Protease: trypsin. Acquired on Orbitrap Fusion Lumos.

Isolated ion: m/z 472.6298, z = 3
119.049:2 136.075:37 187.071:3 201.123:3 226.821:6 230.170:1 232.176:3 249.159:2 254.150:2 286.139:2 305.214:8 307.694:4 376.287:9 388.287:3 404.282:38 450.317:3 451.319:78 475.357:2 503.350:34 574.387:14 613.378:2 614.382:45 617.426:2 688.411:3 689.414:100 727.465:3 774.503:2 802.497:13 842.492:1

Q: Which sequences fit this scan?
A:
- (+304.21)-VVADLYK(+304.21) (prob. 99%)

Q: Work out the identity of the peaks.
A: 136.075 imm(Y); 187.071 internal-AD; 286.139 internal-VAD; 305.214 cleaved tag; 307.694 y2++; 376.287 a1+; 404.282 b1+; 451.319 y1+; 475.357 a2+; 503.350 b2+; 574.387 b3+; 614.382 y2+; 689.414 b4+; 727.465 y3+; 774.503 a5+; 802.497 b5+; 842.492 y4+

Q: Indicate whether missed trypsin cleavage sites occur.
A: Missed cleavages: none.

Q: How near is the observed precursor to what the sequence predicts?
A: Error in ppm: -0.4 (calculated m/z 472.6300).

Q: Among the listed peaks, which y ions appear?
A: y1, y2, y3 and y4.

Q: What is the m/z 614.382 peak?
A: Peak at m/z 614.382, assigned y2+: the last 2 residues (YK), charge 1+.